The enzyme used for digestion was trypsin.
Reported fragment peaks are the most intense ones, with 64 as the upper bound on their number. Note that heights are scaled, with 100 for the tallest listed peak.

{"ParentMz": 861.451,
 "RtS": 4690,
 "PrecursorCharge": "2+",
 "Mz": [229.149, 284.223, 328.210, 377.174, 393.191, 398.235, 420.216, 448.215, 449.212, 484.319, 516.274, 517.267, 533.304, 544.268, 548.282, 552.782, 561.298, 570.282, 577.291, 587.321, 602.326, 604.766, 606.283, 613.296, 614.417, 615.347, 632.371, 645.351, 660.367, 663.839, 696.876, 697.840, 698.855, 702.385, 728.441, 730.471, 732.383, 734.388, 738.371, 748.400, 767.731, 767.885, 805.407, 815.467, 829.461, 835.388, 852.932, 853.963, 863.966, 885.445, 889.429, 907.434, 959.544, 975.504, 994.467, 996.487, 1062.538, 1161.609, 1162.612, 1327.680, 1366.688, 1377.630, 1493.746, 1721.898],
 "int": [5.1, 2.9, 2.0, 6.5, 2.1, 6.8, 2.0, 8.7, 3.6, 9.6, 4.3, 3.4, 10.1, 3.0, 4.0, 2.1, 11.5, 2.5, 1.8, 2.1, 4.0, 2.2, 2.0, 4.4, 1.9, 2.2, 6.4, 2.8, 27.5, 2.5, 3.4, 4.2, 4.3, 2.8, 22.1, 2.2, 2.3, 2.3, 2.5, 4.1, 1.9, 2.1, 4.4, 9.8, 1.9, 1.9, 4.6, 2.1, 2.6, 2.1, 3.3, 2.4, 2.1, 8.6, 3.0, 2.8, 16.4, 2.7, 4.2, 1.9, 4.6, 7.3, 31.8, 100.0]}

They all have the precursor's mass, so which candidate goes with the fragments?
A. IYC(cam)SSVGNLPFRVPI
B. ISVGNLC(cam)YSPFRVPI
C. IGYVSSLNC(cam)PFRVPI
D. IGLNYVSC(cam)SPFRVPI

Selected: D, IGLNYVSC(cam)SPFRVPI.

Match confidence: 99%
Peak labels:
* 1721.898 = p
* 1493.746 = b13
* 660.367 = b6
* 728.441 = y6
* 1062.538 = y9
* 561.298 = b5
* 533.304 = a5
* 815.467 = y7
* 484.319 = y4
* 448.215 = internal-GLNY
* 975.504 = y8
* 1377.630 = b12-NH3
* 398.235 = b4
* 632.371 = a6
* 229.149 = y2
* 852.932 = p-NH3(2+)
* 697.840 = b12(2+)
* 889.429 = b8-H2O
* 544.268 = b5-NH3
* 994.467 = b9
* 1161.609 = y10
* 738.371 = b13-H2O(2+)
* 907.434 = b8
* 767.885 = y13-NH3(2+)